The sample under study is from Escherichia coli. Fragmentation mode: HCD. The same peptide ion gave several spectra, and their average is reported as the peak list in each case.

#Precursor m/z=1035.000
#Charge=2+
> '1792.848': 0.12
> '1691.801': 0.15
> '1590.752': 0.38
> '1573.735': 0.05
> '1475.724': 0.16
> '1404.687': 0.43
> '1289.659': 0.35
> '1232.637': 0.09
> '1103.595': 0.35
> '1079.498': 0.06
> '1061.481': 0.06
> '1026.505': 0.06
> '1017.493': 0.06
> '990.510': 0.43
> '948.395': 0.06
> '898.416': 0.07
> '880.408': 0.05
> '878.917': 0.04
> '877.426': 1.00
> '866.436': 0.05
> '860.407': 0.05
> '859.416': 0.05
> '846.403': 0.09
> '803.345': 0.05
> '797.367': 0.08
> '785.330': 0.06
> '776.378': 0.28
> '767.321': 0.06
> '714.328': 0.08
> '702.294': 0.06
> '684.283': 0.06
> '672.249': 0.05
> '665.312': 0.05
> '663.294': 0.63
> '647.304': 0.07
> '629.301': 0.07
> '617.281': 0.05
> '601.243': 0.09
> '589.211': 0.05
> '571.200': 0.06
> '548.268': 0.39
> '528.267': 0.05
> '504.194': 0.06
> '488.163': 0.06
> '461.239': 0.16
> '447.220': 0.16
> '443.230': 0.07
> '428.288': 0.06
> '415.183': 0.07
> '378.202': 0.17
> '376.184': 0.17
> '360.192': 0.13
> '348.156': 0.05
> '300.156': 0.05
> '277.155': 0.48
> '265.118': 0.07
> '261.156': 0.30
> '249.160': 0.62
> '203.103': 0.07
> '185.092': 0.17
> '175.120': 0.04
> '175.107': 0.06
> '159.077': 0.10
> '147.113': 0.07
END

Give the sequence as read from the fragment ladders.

Since the precursor at m/z 1035.000 has charge 2+, its neutral mass is 2067.985 Da.

The y series goes from the C-terminus, and its starting value is water plus a proton (19.018):
y1 147.113: +128.095 = K
y2 261.156: +114.043 = N
y3 376.184: +115.028 = D
y4 447.220: +71.036 = A
y5 548.268: +101.048 = T
y6 663.294: +115.026 = D
y7 776.378: +113.084 = L/I
y8 877.426: +101.048 = T
y9 990.510: +113.084 = L/I
y10 1103.595: +113.085 = L/I
y11 1232.637: +129.042 = E
y12 1289.659: +57.022 = G
y13 1404.687: +115.028 = D
y14 1475.724: +71.037 = A
y15 1590.752: +115.028 = perhaps D
y16 1691.801: +101.049 = T
y17 1792.848: +101.047 = T
Last y -> MH+ (whole peptide): 276.14 = a mass that would fit L/I + Y

b series, N-terminal end first, starting from the mass of a proton (1.007):
b2 277.155: +276.148 = a mass that would fit L/I + Y
b3 378.202: +101.047 = T
b ion 665.312: +287.110 = a mass that would fit T + W
b ion 1079.498: +414.186 = residues not identified by this step

Partial sequence: [276.148 Da]TT[115.028 Da]ADGELLTLDTADNK. I and L are not distinguished.

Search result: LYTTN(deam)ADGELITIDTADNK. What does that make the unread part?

276.148 Da is LY, whose residues add up to 276.147.
115.028 Da is N(deam), whose residues add up to 115.027.
Its calculated mass is 2067.985 Da, and the precursor gives 2067.985.

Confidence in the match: 99%
Peak identities:
ion	m/z
y_1	147.113
y_2	261.156
y_3	376.184
y_4	447.220
y_5	548.268
y_6	663.294
y_7	776.378
y_8	877.426
y_9	990.510
y_10	1103.595
y_11	1232.637
y_12	1289.659
y_13	1404.687
y_14	1475.724
y_15	1590.752
y_16	1691.801
y_16++	846.403
y_17	1792.848
b_2	277.155
b_3	378.202
b_6	665.312
b_10	1079.498
y_8-H2O	859.416
y_8-NH3	860.407
y_15-NH3	1573.735
b_3-H2O	360.192
b_4-H2O	461.239
b_6-H2O	647.304
b_9-H2O	948.395
b_10-H2O	1061.481
a_2	249.160
TT-CO internal	175.107
TT-H2O internal	185.092
TT internal	203.103
YT internal	265.118
GEL internal	300.156
DGEL internal	415.183